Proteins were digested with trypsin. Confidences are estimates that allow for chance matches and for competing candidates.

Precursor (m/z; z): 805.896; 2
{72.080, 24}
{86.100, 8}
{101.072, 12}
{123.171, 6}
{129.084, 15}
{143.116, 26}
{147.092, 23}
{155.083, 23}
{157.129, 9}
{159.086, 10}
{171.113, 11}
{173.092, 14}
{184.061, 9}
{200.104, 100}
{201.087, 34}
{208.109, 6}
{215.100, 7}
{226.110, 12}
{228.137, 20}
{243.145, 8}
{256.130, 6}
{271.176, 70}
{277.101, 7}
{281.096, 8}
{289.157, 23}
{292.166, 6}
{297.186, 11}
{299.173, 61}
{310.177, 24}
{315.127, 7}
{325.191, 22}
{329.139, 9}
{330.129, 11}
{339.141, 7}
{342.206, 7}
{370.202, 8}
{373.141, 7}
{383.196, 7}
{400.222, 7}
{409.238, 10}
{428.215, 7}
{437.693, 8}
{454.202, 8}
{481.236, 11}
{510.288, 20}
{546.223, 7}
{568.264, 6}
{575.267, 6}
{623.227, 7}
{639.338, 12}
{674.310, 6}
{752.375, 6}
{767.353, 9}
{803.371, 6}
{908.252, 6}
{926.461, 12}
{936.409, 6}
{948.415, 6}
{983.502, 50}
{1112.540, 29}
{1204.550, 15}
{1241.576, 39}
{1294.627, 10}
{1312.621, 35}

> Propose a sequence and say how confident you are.
AGAVAEEGSSLETVYK
Est. probability: 0.99
Runners-up: none close

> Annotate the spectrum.
72.080 -> V immonium, 101.072 -> a2, 143.116 -> internal AV-CO, 171.113 -> internal AV, 173.092 -> internal AE-CO, 200.104 -> b3, 201.087 -> internal AE, 228.137 -> internal GAV, 271.176 -> a4, 292.166 -> y2-H2O, 299.173 -> b4, 310.177 -> y2, 330.129 -> internal AEE, 370.202 -> b5, 409.238 -> y3, 481.236 -> b6-H2O, 510.288 -> y4, 639.338 -> y5, 926.461 -> y8, 983.502 -> y9, 1112.540 -> y10, 1241.576 -> y11, 1294.627 -> y12-H2O, 1312.621 -> y12

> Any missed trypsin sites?
Zero missed sites.

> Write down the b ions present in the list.
b3, b4 and b5.

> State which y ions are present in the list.
y2, y3, y4, y5, y8, y9, y10, y11 and y12.